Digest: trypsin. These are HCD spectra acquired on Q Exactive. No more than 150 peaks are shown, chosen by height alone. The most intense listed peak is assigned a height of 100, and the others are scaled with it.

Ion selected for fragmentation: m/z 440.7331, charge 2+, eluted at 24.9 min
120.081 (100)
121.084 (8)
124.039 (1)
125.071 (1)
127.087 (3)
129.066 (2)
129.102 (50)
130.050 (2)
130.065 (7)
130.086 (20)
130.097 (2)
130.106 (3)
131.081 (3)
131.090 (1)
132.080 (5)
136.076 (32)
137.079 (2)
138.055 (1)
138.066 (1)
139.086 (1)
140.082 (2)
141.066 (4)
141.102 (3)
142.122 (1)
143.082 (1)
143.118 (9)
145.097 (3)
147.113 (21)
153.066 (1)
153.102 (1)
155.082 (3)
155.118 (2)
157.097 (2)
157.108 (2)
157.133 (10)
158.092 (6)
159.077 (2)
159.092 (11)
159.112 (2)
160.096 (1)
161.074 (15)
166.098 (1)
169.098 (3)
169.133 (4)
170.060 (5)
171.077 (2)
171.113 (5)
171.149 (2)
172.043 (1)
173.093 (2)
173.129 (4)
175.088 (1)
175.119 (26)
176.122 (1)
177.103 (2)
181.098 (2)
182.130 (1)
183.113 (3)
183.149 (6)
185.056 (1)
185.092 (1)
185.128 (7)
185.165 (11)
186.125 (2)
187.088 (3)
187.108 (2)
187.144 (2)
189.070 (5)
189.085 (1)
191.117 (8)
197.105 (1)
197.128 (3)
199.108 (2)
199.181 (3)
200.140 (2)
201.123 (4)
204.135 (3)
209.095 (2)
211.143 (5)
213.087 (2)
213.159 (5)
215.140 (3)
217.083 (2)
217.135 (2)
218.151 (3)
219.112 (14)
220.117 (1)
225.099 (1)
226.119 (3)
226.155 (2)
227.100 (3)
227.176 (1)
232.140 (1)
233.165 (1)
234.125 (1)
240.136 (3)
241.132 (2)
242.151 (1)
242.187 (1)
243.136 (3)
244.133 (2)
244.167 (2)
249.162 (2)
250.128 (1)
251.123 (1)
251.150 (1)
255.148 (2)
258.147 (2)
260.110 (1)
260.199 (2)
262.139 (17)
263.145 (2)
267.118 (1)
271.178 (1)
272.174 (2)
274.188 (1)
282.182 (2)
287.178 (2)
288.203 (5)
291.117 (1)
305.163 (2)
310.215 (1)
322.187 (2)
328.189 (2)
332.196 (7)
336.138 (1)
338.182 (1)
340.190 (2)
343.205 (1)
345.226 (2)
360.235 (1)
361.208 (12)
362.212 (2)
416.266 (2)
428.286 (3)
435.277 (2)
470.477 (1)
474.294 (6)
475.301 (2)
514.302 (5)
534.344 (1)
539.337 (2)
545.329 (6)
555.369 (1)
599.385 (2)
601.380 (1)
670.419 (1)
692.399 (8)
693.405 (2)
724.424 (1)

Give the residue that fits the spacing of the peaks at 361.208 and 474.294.
The two peaks differ by 113.086; this matches leucine or isoleucine (L/I), residue mass 113.084.

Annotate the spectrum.
147.113: y1 +K; 262.139: y2 +D; 361.208: y3 +V; 474.294: y4 +I; 545.329: y5 +A; 692.399: y6 +F; 189.070: b2 +GM; 336.138: b3 +F; 129.102: y1-H2O; 130.086: y1-NH3; 244.133: y2-H2O; 161.074: a2; 328.189: internal-IVD; 332.196: internal-FAI; 120.081: immonium F; 121.084: immonium F isotope; 263.145: y2 isotope; 362.212: y3 isotope; 475.301: y4 isotope; 693.405: y6 isotope

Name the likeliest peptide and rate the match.
GMFAIVDK - confident, 99%